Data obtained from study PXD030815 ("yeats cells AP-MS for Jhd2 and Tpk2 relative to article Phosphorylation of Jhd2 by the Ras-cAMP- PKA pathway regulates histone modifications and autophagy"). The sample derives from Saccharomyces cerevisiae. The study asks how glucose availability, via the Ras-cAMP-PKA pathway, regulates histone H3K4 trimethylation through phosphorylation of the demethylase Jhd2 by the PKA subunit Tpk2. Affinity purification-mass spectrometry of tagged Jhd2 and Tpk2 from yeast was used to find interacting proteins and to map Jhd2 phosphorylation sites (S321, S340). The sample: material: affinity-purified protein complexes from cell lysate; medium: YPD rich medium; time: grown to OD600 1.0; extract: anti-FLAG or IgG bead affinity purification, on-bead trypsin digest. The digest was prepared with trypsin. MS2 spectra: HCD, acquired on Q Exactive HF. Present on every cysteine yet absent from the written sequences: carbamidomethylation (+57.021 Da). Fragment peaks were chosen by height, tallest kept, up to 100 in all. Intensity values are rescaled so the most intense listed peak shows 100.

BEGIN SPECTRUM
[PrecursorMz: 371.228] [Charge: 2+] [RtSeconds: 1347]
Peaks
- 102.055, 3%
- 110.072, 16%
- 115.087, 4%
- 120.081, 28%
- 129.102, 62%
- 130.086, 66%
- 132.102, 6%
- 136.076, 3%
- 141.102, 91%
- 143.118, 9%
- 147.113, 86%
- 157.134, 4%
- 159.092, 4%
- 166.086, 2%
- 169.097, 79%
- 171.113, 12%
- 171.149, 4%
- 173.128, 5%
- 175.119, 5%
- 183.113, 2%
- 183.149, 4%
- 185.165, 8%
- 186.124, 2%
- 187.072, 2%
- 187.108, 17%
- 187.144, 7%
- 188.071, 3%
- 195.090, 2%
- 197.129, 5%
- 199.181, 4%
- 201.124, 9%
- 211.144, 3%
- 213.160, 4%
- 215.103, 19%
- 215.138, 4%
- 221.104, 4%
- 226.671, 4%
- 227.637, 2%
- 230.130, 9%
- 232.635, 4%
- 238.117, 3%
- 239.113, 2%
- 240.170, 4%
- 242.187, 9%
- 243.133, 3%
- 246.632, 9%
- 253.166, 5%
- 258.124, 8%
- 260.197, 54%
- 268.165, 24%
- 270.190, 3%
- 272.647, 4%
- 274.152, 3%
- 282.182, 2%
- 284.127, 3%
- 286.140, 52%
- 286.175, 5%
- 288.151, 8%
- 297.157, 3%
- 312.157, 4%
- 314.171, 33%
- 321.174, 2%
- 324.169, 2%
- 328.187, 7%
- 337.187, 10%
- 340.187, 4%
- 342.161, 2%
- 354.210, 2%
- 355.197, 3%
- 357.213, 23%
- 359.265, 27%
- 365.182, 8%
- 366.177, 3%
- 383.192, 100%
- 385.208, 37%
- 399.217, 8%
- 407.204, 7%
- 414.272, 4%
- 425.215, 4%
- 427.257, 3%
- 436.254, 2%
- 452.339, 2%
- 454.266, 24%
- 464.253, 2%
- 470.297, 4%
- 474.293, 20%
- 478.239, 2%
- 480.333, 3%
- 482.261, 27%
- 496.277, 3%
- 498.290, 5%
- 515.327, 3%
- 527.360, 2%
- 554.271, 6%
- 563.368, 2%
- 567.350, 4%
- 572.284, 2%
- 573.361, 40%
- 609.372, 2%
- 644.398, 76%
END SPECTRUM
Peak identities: 147.11 -> y1; 260.20 -> y2; 359.27 -> y3; 474.29 -> y4; 573.36 -> y5; 644.40 -> y6; 169.10 -> b2; 268.17 -> b3; 383.19 -> b4; 482.26 -> b5; 129.10 -> y1-H2O; 130.09 -> y1-NH3; 242.19 -> y2-H2O; 365.18 -> b4-H2O; 464.25 -> b5-H2O; 141.10 -> a2; 240.17 -> a3; 355.20 -> a4; 454.27 -> a5; 143.12 -> internal AV-CO; 171.11 -> internal AV; 185.17 -> internal VL-CO; 187.11 -> internal VD-CO; 213.16 -> internal VL; 215.10 -> internal VD; 286.14 -> internal AVD; 314.17 -> internal VDV; 328.19 -> internal DVL; 385.21 -> internal AVDV; 427.26 -> internal VDVL
Matches:
- PAVDVLK [0.99]
Modified residues: none; Theoretical neutral mass: 740.4432 Da; Intensity explained: 75%; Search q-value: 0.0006; Taxon: Saccharomyces cerevisiae; Precursor neutral mass: 740.441 Da; Residues whose order the peaks leave open: none